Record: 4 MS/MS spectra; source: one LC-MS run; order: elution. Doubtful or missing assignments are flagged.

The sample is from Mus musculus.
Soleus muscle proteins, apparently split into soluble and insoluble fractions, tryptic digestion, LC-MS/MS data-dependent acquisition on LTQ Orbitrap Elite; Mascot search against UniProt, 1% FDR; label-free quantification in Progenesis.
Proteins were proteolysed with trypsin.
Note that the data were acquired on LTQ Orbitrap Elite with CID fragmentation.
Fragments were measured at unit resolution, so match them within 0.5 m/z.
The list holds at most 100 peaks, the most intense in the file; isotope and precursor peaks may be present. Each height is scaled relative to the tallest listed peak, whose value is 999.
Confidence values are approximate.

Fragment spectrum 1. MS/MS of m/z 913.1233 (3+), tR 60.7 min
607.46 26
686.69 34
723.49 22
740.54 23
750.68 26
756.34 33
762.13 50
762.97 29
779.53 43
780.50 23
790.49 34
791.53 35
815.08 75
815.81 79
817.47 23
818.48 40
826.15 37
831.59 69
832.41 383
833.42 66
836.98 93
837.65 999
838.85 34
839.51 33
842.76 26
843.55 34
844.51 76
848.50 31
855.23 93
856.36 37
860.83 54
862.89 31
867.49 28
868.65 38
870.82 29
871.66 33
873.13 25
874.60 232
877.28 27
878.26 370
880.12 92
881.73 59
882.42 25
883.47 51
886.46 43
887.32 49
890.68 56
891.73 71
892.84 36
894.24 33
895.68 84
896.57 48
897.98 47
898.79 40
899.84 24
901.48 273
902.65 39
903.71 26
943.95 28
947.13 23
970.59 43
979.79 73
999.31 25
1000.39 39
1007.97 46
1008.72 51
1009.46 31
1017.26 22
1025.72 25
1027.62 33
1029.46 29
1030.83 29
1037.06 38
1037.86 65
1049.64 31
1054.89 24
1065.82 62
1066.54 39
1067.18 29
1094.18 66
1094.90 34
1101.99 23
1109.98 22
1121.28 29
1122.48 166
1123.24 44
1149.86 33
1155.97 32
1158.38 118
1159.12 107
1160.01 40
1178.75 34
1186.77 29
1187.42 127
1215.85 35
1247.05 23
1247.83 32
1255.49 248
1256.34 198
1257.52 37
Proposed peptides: unidentified

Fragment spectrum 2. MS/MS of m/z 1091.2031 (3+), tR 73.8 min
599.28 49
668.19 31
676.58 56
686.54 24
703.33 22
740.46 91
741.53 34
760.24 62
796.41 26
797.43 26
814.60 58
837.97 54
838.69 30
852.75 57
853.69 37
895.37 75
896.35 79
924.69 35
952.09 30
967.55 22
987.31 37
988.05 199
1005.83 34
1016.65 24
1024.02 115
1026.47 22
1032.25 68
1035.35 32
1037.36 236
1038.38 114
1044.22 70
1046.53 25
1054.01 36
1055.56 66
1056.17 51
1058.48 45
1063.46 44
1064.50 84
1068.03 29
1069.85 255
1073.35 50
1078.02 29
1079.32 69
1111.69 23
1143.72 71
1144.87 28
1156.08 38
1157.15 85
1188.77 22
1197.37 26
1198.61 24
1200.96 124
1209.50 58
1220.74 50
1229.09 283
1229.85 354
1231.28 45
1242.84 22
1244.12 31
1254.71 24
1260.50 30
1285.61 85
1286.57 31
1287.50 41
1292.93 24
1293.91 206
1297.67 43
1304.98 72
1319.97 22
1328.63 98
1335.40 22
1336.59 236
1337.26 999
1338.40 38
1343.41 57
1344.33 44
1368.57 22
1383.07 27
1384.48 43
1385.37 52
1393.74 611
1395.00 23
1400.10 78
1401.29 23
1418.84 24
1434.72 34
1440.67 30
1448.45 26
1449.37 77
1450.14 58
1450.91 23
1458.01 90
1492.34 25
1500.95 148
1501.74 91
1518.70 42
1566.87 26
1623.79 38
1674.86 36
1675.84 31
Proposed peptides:
#1 AAQSQLSQGDLVVAIDGVNTDTM[+15.9949]THLEAQNK isolated at M+1	uncertain
#2 AAQSQLSQGDLVVAIDGVNTDTM[+15.9949]THLEAQN[+0.9840]K	outside chance
#3 AAQSQLSQGDLVVAIDGVN[+0.9840]TDTM[+15.9949]THLEAQNK	outside chance
#4 AAQSQLSQGDLVVAIDGVNTDTM[+15.9949]THLEAQ[+0.9840]NK	outside chance
Assignments, taking the likeliest candidate:
  1229.09 y23++
  1336.59 y25++
  1037.36 y19++
  1500.95 y28++
  1200.96 y22++
  1285.61 y11-H2O or b25++
  1157.15 b23-H2O++
  599.28 b6
  1297.67 b13
  1518.70 y13
  1674.86 y15
  1675.84 y15 13C
  796.41 b8-H2O
  1368.57 b14

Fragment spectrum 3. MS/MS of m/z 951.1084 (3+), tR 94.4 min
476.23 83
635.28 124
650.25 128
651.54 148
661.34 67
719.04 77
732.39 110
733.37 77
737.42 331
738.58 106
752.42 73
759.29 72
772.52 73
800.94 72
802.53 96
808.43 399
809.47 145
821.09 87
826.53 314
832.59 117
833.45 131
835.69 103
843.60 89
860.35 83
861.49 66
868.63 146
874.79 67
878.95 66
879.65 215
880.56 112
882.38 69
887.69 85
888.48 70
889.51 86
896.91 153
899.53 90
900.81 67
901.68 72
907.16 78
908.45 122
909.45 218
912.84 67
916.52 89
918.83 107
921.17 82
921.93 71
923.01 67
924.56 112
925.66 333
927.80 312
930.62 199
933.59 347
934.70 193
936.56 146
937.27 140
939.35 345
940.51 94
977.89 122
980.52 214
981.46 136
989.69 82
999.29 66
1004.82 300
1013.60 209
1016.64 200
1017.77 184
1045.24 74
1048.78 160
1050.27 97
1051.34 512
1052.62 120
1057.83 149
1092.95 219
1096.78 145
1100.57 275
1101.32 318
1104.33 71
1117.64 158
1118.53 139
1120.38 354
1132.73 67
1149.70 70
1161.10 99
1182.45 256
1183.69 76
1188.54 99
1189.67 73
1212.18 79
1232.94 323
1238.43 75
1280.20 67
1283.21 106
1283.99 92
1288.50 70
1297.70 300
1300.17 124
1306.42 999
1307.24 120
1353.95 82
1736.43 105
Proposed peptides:
#1 EK[+58.0055]LC[+57.0215]YVALDFENEMATAASSSSLEK	favoured
Assignments:
  1051.34 y11
  808.43 y8
  737.42 y7
  1101.32 b19++
  826.53 b13-H2O++
  1297.70 b10
  1182.45 y12
  879.65 y9
  980.52 y10
  1013.60 b17-H2O++
  936.56 b15++
  809.47 y8 13C
  981.46 y10 13C
  833.45 b6-H2O
  650.25 y6
  880.56 y9 13C
  738.58 y7 13C
  835.69 b13++
  1188.54 b21++
  476.23 y4
  1212.18 y22++
  752.42 b5
  1288.50 b23++

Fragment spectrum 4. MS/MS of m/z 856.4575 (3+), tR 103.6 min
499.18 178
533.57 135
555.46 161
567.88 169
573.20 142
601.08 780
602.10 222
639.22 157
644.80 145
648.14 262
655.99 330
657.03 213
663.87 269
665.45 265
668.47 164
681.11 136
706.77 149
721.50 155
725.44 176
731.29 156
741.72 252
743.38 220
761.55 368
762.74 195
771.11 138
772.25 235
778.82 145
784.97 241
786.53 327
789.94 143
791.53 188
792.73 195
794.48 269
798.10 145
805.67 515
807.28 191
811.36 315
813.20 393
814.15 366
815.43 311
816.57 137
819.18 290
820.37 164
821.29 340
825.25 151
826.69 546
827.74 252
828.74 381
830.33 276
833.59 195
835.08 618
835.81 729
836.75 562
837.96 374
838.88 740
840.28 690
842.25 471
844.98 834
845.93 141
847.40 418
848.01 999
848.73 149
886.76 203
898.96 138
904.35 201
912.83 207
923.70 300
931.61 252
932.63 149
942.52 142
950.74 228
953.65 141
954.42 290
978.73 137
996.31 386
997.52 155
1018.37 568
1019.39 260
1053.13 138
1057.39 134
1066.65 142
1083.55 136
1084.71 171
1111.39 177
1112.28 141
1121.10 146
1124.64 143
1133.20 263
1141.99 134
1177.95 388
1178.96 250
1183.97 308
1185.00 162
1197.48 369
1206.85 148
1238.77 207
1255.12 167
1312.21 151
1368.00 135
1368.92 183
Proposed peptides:
#1 [+57.0215]-RNNLLQAELEELRAVVEQTER	favoured
Assignments:
  601.08 y10++
  1018.37 b17++
  1177.95 y20++
  1197.48 b20++
  761.55 y6
  786.53 y13++
  819.18 b13++
  665.45 y11++
  931.61 y8
  950.74 y16++
  743.38 y6-H2O
  1238.77 b10
  886.76 y15++
  762.74 y6 13C
  668.47 b5
  555.46 b9++ or b4
  932.63 y8 13C
  953.65 b16++